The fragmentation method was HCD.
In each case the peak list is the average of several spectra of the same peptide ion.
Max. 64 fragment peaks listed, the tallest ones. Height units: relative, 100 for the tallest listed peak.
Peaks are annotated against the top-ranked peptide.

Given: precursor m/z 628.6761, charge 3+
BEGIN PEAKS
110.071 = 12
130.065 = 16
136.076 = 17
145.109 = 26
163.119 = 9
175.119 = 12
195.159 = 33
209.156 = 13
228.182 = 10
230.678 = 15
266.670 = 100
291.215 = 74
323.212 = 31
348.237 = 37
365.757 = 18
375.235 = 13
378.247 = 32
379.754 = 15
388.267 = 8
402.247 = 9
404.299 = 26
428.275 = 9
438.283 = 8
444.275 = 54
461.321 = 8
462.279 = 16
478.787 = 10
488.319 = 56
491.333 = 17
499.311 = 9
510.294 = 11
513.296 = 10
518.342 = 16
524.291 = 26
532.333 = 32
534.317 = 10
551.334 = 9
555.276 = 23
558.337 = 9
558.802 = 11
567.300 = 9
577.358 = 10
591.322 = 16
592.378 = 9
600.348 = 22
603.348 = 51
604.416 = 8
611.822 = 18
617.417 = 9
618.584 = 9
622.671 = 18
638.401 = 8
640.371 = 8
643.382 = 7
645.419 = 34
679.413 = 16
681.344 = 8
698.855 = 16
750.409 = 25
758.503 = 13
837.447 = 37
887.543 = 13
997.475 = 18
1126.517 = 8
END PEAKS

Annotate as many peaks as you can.
y1 +R 175.119, y3 +LS 375.235, y4 +L 488.319, y5 +D 603.348, y6 +F 750.409, y7 +S 837.447, y8 +C[Carbamidomethyl] 997.475, y9 +E 1126.517, b1(2+) +[iTRAQ4plex]-K[iTRAQ4plex] 209.156, b2 +D 532.333, b2(2+) 266.670, b3 +L 645.419, b3(2+) 323.212, b4 +I 758.503, b4(2+) 379.754, b5 +E 887.543, b5(2+) 444.275, b6(2+) +C[Carbamidomethyl] 524.291, b9(2+) +SFD 698.855, b7-18(2+) 558.802, a3 617.417, prec-18(3+) 622.671, cleaved tag 145.109

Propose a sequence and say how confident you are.
[iTRAQ4plex]-K[iTRAQ4plex]DLIEC[Carbamidomethyl]SFDLLSR
Confidence in the match: confident

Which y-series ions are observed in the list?
y1, y3, y4, y5, y6, y7, y8 and y9.

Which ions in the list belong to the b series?
b1, b2, b3, b4, b5, b6 and b9.

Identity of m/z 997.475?
What appears at m/z 997.475 is y8, namely the last 8 residues (CSFDLLSR), charge 1+.